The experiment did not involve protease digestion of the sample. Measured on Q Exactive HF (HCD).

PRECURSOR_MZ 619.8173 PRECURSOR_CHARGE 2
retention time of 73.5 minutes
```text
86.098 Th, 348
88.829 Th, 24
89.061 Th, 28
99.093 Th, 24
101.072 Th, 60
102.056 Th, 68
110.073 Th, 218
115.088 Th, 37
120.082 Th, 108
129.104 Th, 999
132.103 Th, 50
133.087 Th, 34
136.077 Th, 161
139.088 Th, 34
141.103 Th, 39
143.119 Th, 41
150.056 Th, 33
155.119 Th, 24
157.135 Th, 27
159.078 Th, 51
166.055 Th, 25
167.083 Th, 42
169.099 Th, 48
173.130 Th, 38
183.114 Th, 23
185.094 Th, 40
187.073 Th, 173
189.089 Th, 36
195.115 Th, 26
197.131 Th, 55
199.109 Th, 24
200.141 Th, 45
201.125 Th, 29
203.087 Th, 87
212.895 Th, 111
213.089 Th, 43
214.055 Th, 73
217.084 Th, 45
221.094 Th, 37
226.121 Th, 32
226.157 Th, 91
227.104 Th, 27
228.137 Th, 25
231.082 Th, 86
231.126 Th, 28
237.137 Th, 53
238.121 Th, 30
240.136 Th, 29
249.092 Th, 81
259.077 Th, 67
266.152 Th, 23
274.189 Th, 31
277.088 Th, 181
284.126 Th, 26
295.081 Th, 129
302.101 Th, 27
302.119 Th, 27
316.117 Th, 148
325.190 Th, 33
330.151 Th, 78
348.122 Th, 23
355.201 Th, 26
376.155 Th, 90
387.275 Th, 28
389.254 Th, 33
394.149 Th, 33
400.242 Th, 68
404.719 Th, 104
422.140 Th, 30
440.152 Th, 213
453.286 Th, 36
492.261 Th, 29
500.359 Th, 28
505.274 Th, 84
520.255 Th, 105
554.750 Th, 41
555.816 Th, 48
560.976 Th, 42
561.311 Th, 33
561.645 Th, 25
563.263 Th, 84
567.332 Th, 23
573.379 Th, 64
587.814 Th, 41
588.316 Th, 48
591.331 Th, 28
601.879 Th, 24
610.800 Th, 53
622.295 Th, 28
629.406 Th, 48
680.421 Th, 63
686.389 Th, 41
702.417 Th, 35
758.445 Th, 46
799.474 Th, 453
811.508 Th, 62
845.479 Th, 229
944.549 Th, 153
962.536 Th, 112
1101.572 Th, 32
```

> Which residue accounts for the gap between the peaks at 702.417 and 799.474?
With a residue mass of 97.053, proline (P) matches the gap of 97.057.

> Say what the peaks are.
132.10 y1
389.25 y3
573.38 y5
702.42 y6
799.47 y7
400.24 y7^2+
962.54 y8
277.09 b2
440.15 b3
213.09 b2-64
259.08 b2-18
376.16 b3-64
422.14 b3-18
249.09 a2
587.81 prec-64^2+
610.80 prec-18^2+
86.10 imm(L/I)
102.06 imm(E)
136.08 imm(Y)
588.32 prec-64^2+ M+1

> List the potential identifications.
M[Oxidation]EYPEAITRL
Conf.: 99%

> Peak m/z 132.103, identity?
The peak at m/z 132.103 is assigned to y1, which represents the last residue (L), charge 1+.

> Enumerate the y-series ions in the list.
y1, y3, y5, y6, y7 and y8.

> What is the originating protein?
Transcription factor p65 (RELA, Q04206), residues 494 to 503.

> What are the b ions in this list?
b2 and b3.